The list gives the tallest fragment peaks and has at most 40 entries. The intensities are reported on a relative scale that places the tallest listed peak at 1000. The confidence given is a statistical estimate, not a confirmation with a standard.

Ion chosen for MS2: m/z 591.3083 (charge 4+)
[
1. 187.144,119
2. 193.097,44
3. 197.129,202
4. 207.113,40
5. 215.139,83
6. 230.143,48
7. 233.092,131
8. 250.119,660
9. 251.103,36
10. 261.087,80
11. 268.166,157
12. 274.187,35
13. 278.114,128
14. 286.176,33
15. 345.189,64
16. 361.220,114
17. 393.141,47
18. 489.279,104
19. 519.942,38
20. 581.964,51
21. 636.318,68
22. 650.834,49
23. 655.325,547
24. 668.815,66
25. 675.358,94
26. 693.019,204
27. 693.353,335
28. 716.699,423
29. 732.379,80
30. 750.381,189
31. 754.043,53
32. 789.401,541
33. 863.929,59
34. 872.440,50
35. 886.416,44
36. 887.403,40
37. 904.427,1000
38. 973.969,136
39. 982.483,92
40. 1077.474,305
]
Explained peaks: 187.144 [a2+], 197.129 [b2-H2O+], 215.139 [b2+], 230.143 [y4++], 268.166 [b3-H2O+], 278.114 [int GYG], 286.176 [b3+], 345.189 [y6++], 519.942 [y14+++], 581.964 [y16+++], 636.318 [y17+++], 650.834 [y12++], 655.325 [y18+++], 693.019 [y19+++], 693.353 [y19+++ isotope], 716.699 [y20+++], 750.381 [y21+++], 863.929 [y16-NH3++], 872.440 [y16++], 973.969 [y18-NH3++], 982.483 [y18++]
Matches:
1) LTAIGYGETRPVATNETEAGRR, probability 0.90
Molecular formula: C99H164N32O35
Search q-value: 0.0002
Protein's organism: Chlorobaculum tepidum
Order taken from the database: G7-E8, T9-R10, P11-E16, T17-E18, A19-R22

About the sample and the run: Sample species: Chlorobaculum tepidum TLS. The sample: material: extracellular sulfur globules; time: 40 hours post incubation. Enzyme used for proteolysis: trypsin. Fragmentation type: HCD.